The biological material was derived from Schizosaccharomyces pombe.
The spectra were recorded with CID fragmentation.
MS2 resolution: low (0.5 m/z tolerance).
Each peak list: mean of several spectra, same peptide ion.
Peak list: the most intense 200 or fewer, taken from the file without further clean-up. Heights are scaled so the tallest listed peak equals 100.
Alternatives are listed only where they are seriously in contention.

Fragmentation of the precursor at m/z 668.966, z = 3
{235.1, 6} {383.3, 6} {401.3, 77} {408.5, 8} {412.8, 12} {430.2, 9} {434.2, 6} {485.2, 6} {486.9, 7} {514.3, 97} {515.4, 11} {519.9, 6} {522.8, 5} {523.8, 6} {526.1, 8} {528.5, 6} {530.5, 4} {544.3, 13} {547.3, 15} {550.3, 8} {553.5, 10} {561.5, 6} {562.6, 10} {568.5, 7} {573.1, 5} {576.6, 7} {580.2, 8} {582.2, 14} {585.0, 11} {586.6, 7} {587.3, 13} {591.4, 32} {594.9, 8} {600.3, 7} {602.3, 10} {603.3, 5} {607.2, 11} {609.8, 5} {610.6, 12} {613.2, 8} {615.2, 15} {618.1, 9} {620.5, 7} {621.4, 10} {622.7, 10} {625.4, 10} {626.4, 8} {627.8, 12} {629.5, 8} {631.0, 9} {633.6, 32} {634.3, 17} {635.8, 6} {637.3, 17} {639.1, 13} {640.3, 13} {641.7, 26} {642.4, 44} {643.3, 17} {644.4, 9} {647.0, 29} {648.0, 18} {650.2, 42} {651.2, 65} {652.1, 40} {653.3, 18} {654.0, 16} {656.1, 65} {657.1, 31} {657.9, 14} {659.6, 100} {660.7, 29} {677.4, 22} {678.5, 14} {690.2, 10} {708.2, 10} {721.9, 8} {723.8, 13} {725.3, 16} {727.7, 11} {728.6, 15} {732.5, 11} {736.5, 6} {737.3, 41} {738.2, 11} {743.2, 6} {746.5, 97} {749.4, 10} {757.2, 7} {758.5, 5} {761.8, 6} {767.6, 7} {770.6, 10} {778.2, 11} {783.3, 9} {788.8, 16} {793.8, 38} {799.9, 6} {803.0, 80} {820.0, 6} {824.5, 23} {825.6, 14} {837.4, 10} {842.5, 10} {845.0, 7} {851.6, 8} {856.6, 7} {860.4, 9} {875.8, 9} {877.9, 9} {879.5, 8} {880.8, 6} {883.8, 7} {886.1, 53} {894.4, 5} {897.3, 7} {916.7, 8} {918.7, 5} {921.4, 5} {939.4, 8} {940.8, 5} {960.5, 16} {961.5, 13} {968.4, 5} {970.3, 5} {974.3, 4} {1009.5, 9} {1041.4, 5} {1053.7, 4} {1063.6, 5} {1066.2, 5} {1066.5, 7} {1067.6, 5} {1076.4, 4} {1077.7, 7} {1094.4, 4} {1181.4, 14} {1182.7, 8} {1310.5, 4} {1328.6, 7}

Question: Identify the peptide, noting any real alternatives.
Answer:
1) SFSEEKDDAGDFYLPER | 0.99

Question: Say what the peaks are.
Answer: y3 = 401.3, y4 = 514.3, y5 = 677.4, y6 = 824.5, y7 = 939.4, y10 = 1182.7, y13^2 = 778.2, y15^2 = 886.1, b2 = 235.1, b5 = 580.2, b6 = 708.2, b9 = 1009.5, b10 = 1066.5, b11 = 1181.4, b11^2 = 591.4, b12 = 1328.6, b13^2 = 746.5, b14^2 = 803.0, b15^2 = 851.6, y3-H2O = 383.3, b13-H2O^2 = 737.3, y16^3 or y11-H2O^2 = 640.3, y14^2 or b15-H2O^2 = 842.5, y4 13C = 515.4, y6 13C = 825.6

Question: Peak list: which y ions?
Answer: y3, y4, y5, y6, y7, y10, y13 and y15.